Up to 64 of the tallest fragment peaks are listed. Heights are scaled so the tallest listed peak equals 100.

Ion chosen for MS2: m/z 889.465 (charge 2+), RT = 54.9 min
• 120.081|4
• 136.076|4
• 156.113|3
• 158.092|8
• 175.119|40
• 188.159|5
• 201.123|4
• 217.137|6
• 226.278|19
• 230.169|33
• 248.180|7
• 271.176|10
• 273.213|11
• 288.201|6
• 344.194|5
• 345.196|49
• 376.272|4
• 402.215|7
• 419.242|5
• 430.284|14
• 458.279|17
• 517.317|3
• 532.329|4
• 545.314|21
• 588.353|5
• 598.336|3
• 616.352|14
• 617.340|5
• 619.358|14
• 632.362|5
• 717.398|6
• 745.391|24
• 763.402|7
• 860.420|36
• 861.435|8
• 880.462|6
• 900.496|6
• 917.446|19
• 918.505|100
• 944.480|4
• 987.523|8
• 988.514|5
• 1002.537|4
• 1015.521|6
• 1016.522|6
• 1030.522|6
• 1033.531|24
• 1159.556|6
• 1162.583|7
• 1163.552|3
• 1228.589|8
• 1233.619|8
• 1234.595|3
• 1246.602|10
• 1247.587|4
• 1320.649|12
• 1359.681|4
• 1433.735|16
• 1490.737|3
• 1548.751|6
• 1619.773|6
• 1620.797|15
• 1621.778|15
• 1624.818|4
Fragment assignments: 175.119 y1; 288.201 y2; 419.242 y3; 532.329 y4; 619.358 y5; 918.505 y8; 1033.531 y9; 1162.583 y10; 1233.619 y11; 1320.649 y12; 1433.735 y13; 345.196 b1; 458.279 b2; 545.314 b3; 616.352 b4; 745.391 b5; 860.420 b6; 917.446 b7; 1030.522 b8; 1159.556 b9; 1246.602 b10; 1359.681 b11; 1490.737 b12; 158.092 y1-17; 271.176 y2-17; 402.215 y3-17; 900.496 y8-18; 1015.521 y9-18; 1016.522 y9-17; 598.336 b4-18; 1228.589 b10-18; 430.284 a2; 517.317 a3; 588.353 a4; 717.398 a5; 880.462 prec-18(2+); 201.123 int LS; 230.169 cleaved tag
Candidate: (tmt)-DLSAEN(deam)GLESLMLR 0.99
Mods: a TMT 6/10/11-plex tag on the N-terminus and deamidation on N6 | Monoisotopic mass: 1776.9131 Da | Share of listed intensity explained: 77% | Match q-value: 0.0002 | From protein: Carboxypeptidase D (CPD, O75976) | Precursor neutral mass: 1776.915 Da

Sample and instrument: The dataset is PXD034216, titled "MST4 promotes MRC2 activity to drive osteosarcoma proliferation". Taxon: Homo sapiens. Recorded for this sample: strain: SaOS-2; material: osteosarcoma cells; tmt mix: MST4 overexpression and empty vector control, three replicates each. Proteins were cut into peptides with trypsin. These are HCD spectra acquired on Orbitrap Fusion.